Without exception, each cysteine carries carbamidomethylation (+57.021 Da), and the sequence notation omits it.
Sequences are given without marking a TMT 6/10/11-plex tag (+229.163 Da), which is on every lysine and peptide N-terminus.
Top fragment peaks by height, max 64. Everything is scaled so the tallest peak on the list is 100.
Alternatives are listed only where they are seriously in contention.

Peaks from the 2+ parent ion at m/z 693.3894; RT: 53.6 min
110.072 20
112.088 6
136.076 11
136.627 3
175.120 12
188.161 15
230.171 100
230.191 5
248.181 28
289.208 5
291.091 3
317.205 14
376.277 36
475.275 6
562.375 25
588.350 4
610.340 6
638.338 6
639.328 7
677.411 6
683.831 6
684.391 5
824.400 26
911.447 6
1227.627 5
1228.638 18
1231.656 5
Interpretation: STGYADSVK - 0.99
Error: +2.8 ppm; Matched intensity: 65%; Neutral mass: 1384.764 Da; Order not fixed by the main ion series: T2-G3
Annotated peaks: 136.08 [immonium Y], 230.17 [whole tag], 289.21 [a1], 317.21 [b1], 376.28 [y1], 475.28 [b3], 562.38 [y3], 610.34 [a4], 638.34 [b4], 677.41 [y4], 684.39 [p-H2O++], 824.40 [b6], 911.45 [b7]

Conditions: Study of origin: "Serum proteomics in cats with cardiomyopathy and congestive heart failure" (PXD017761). The sample was obtained from Felis catus. Sample conditions: material: serum. The proteins underwent trypsin digestion. Instrument = Q Exactive.